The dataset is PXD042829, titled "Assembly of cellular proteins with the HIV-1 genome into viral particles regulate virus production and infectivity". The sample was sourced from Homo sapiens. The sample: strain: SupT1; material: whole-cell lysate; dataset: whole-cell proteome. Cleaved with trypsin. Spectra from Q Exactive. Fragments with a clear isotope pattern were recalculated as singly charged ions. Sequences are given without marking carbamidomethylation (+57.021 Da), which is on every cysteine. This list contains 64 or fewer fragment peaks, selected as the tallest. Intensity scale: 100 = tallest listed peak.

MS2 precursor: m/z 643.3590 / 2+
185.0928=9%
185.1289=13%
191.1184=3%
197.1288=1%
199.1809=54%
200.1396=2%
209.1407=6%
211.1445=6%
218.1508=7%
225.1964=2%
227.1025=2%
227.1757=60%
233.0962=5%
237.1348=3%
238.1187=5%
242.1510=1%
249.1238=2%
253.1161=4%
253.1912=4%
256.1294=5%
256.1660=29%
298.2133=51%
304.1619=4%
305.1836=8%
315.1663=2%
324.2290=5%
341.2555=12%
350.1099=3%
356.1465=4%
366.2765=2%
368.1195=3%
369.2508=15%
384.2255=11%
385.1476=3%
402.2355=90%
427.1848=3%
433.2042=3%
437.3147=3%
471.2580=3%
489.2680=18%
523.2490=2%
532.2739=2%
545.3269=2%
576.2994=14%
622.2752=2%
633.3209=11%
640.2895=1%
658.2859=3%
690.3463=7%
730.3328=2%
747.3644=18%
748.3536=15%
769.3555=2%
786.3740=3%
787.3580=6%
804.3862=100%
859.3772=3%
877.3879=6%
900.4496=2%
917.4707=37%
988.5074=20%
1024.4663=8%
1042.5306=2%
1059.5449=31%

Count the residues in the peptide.
It contains 14 residues.

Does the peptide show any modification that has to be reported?
No, none to report.

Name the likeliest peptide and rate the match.
- LLAALGGNSSPSAK, probability 99%

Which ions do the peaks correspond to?
y2 = 218.15, y3 = 305.18, y4 = 402.24, y5 = 489.27, y6 = 576.30, y7 = 690.35, y8 = 747.36, y9 = 804.39, y10 = 917.47, y11 = 988.51, y12 = 1059.54, b2 = 227.18, b3 = 298.21, b4 = 369.25, y2-18 = 200.14, y4-18 = 384.23, y5-18 = 471.26, y8-17 = 730.33, y9-18 = 786.37, y9-17 = 787.36, y10-17 = 900.45, a2 = 199.18, a4 = 341.26, internal SP = 185.09, internal LA = 185.13, internal PSA-18 = 238.12, internal ALG = 242.15, internal PSA = 256.13, internal LAA = 256.17

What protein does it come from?
Large ribosomal subunit protein P2 (RPLP2, P05387), residues 8 to 21.